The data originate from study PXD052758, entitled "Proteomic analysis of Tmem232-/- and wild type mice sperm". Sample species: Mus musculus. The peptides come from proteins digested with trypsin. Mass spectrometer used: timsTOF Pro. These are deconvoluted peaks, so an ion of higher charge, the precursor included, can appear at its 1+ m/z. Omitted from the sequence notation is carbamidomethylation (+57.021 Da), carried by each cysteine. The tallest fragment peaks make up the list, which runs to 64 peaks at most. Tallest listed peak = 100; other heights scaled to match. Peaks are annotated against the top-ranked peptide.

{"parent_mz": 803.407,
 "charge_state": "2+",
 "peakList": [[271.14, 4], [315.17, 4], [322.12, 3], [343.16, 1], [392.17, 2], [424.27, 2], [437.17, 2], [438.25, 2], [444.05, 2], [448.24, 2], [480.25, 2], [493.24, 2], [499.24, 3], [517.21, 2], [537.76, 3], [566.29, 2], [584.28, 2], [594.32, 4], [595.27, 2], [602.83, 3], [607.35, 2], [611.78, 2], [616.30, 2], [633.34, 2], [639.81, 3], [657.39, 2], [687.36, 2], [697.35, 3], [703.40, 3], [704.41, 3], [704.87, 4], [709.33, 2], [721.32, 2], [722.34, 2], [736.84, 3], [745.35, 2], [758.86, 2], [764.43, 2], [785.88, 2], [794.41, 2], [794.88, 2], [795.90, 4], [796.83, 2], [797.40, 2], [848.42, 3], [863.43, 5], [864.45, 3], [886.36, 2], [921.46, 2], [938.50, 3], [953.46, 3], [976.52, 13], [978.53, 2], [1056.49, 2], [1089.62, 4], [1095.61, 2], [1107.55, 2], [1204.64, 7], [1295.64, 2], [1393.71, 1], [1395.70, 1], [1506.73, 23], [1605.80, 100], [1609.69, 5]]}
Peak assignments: 1605.80 = p; 1506.73 = y13; 976.52 = y8; 1204.64 = y10; 863.43 = y7; 1089.62 = y9; 594.32 = y10-NH3++; 271.14 = b3; 703.40 = y6; 602.83 = y10++; 480.25 = y8-NH3++; 745.35 = y13-NH3++; 794.88 = p-NH3++; 794.41 = p-H2O++; 886.36 = b8-NH3; 517.21 = b5; 448.24 = y4
Rank 1: VNGMDILCVREATK
Estimated confidence: 99%
PTMs: only the fixed ones; Formula: C66H116N20O22S2; Calculated monoisotopic mass: 1604.8014 Da; Share of listed intensity explained: 61%; Protein match: Pyruvate dehydrogenase E1 component subunit alpha, testis-specific form, mitochondrial (Pdha2, P35487); Residues: 255-268